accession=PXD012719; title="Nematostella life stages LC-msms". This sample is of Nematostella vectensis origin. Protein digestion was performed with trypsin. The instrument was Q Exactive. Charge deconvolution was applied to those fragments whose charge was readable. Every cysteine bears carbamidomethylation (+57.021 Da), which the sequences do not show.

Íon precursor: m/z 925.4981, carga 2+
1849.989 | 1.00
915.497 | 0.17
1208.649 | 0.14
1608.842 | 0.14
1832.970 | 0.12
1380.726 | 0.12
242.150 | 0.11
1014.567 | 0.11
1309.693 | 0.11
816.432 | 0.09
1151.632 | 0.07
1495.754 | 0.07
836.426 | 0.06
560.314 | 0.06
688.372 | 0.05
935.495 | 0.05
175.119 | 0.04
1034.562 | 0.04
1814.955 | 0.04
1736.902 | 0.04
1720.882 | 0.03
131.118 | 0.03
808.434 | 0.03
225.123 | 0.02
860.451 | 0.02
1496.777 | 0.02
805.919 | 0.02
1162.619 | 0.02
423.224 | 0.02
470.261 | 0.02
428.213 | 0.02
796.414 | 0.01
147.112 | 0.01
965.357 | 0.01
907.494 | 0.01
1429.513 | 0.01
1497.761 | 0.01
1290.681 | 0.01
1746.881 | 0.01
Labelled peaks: 175.12 y1, 560.31 y5, 688.37 y6, 816.43 y7, 915.50 y8, 1014.57 y9, 1151.63 y10, 1208.65 y11, 1309.69 y12, 1380.73 y13, 1495.75 y14, 1608.84 y15, 1736.90 y16, 242.15 b2, 470.26 b4, 836.43 b8, 935.50 b9, 1034.56 b10, 1162.62 b11, 1290.68 b12, 796.41 y15-NH3^2+, 225.12 b2-NH3, 808.43 a8, 907.49 a9, 1849.99 p, 428.21 QLDA internal
Best hit: IQLDATGHVVQQGNTLR
ID confidence: 0.99
Chemical formula: C78H132N26O26; Explained intensity: 88%; Bond coverage: 13 of 16; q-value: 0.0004; Species: Nematostella vectensis; Observed mass: 1848.982 Da; Residues whose order the peaks leave open: G13-L16